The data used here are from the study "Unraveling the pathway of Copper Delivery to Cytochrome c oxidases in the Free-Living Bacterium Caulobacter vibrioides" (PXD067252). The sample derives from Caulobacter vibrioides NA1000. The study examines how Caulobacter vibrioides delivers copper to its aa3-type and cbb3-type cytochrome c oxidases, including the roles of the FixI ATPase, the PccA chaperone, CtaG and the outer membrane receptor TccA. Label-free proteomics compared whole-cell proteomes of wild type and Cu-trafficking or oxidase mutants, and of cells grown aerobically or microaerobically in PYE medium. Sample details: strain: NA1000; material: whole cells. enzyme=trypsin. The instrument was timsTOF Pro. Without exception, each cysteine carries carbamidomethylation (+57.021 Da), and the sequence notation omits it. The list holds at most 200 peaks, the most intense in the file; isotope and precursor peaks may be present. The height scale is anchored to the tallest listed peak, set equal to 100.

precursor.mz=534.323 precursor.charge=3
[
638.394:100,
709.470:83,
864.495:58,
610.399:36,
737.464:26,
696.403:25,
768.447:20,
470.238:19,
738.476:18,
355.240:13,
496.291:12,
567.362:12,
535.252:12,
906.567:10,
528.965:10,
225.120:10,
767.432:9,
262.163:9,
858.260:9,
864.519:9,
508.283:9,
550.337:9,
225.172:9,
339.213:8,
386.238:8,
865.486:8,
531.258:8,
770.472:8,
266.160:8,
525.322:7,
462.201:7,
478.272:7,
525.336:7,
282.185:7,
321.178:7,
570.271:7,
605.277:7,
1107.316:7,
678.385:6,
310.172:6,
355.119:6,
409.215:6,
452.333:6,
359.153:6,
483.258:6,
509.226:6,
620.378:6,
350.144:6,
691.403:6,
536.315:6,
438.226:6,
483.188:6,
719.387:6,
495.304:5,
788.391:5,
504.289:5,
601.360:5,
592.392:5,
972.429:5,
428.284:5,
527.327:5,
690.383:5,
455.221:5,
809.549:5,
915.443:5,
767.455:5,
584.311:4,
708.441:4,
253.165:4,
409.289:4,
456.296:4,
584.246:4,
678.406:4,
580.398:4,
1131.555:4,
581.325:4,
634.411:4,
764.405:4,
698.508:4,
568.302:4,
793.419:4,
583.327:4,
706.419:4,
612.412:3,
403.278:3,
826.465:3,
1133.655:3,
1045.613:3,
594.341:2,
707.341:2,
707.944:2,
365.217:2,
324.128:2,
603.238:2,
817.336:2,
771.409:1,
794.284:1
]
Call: LRLPSAVPALLEGHK, 0.99
Mods: none
Molecular formula: C73H125N21O19
Intensity explained: 42%
Bonds covered: 7 of 14
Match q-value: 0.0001
Protein: Taurine transport system permease protein tauC (tauC, A0A0H3CAJ5)
Measured neutral mass: 1599.947 Da
Residues whose order the peaks leave open: L1-S5, E12-K15
Assigned peaks:
y4	470.238
y5	583.327
y6	696.403
y7	767.432
y8	864.495
b5	567.362
b6	638.394
b7	737.464
y2-18	266.160
y6-18	678.385
b2-17	253.165
b5-17	550.337
b6-18	620.378
a7	709.470
int(EGH)	324.128